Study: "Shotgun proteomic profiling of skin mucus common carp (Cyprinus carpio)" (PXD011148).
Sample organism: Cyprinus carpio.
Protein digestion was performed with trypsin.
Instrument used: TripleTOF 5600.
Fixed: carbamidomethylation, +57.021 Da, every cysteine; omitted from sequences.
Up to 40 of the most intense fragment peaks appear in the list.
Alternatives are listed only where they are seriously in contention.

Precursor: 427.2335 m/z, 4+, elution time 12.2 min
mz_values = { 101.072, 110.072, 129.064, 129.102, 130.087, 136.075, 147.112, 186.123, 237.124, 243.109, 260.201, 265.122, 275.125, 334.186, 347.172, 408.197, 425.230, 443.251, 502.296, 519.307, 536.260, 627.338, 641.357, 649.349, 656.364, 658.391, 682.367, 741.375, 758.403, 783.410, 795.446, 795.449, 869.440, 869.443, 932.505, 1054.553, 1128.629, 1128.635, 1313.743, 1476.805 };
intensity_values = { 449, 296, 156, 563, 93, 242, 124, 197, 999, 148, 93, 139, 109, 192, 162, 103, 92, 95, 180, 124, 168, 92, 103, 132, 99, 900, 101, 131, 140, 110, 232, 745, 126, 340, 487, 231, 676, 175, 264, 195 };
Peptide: GATYGKPVHHGVNQIK
Confidence in the match: almost certain
Modifications: none | Formula: C76H120N24O21 | Monoisotopic mass: 1704.9060 Da | Precursor error: -0.6 ppm | Intensity explained: 59% | Precursor neutral mass: 1704.905 Da | Order taken from the database: G1-A2, G5-K6, P7-V8, G11-V12, N13-Q14
Marked peaks: a2 at 101.07 | immonium H at 110.07 | b2 at 129.06 | y1-H2O at 129.10 | y1-NH3 at 130.09 | immonium Y at 136.08 | y1 at 147.11 | internal-GK at 186.12 | internal-NQ at 243.11 | y2 at 260.20 | internal-HH at 275.13 | internal-PVH at 334.19 | internal-HGVN at 408.20 | y4 at 502.30 | internal-PVHHGV at 627.34 | y6-NH3 at 641.36 | y6 at 658.39 | y7 at 795.45 | y8 at 932.51 | y10 at 1128.63 | y12 at 1313.74 | y13 at 1476.81